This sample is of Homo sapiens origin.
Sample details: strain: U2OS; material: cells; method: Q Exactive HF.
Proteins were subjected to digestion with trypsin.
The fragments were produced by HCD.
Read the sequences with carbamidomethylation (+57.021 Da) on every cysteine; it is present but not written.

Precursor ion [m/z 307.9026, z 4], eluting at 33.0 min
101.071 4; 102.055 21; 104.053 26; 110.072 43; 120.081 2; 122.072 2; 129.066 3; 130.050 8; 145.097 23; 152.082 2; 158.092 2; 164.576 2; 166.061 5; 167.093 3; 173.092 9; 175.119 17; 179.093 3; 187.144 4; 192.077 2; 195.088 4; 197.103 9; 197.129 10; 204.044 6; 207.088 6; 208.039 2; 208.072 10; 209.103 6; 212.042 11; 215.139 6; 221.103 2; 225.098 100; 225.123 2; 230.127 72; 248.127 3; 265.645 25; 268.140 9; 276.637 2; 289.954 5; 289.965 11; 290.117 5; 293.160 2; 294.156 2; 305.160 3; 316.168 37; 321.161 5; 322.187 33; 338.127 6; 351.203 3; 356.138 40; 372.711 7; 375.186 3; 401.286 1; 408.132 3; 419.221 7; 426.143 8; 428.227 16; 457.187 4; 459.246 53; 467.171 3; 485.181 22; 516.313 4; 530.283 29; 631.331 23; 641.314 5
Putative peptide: SHMELTAHFR [very high]
Modifications: none
Chemical formula: C53H81N17O15S
Explained intensity: 82%
Bond coverage: 8 of 9
Protein match: E3 SUMO-protein ligase ZNF451 (ZNF451, Q9Y4E5)
Observed mass: 1227.581 Da
Order taken from the database: S1-H2
Fragment annotation:
101.071 4 = n/a; 102.055 21 = E immonium; 104.053 26 = M immonium; 110.072 43 = H immonium; 120.081 2 = F immonium; 122.072 2 = n/a; 129.066 3 = n/a; 130.050 8 = n/a; 145.097 23 = internal TA-28; 152.082 2 = n/a; 158.092 2 = y1-17; 164.576 2 = n/a; 166.061 5 = n/a; 167.093 3 = n/a; 173.092 9 = internal TA; 175.119 17 = y1; 179.093 3 = n/a; 187.144 4 = internal LT-28; 192.077 2 = n/a; 195.088 4 = n/a; 197.103 9 = a2; 197.129 10 = internal LT-18; 204.044 6 = n/a; 207.088 6 = b2-18; 208.039 2 = n/a; 208.072 10 = n/a; 209.103 6 = internal AH; 212.042 11 = n/a; 215.139 6 = internal LT; 221.103 2 = n/a; 225.098 100 = b2; 225.123 2 = n/a; 230.127 72 = y3^2; 248.127 3 = n/a; 265.645 25 = y4^2; 268.140 9 = n/a; 276.637 2 = n/a; 289.954 5 = n/a; 289.965 11 = n/a; 290.117 5 = n/a; 293.160 2 = n/a; 294.156 2 = n/a; 305.160 3 = y2-17; 316.168 37 = y5^2; 321.161 5 = n/a; 322.187 33 = y2; 338.127 6 = b3-18; 351.203 3 = n/a; 356.138 40 = b3; 372.711 7 = y6^2; 375.186 3 = n/a; 401.286 1 = n/a; 408.132 3 = n/a; 419.221 7 = n/a; 426.143 8 = n/a; 428.227 16 = y7-18^2; 457.187 4 = a4; 459.246 53 = y3; 467.171 3 = b4-18; 485.181 22 = b4; 516.313 4 = n/a; 530.283 29 = y4; 631.331 23 = y5; 641.314 5 = n/a